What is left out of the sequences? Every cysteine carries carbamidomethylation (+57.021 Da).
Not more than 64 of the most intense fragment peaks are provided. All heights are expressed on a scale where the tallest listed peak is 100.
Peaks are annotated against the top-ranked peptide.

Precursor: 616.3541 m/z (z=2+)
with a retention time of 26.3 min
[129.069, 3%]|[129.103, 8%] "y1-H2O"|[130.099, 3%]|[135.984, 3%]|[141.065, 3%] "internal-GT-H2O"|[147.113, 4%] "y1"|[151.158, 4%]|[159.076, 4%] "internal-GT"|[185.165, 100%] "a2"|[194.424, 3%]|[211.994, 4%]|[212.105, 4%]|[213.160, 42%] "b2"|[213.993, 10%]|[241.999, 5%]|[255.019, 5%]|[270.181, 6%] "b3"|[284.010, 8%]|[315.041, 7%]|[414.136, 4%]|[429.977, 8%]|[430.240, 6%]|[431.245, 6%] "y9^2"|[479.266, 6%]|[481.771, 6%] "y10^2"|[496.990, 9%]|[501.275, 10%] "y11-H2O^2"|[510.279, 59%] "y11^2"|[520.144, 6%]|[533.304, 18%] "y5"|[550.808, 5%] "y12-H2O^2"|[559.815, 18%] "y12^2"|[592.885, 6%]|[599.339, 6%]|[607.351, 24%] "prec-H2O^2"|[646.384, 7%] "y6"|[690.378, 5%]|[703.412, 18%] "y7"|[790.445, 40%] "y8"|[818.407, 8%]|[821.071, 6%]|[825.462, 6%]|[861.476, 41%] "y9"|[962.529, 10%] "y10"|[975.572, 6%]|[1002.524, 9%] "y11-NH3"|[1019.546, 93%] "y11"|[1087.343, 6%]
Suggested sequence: LVGTASGLGSNKK (secure, 99%)
Formula: C52H94N16O18; Theoretical neutral mass: 1230.6932 Da; Matched intensity: 79%; Precursor neutral mass: 1230.694 Da; Stretches of unproven order: G9-K12

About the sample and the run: Organism of origin: Homo sapiens. Fragmentation was done with HCD.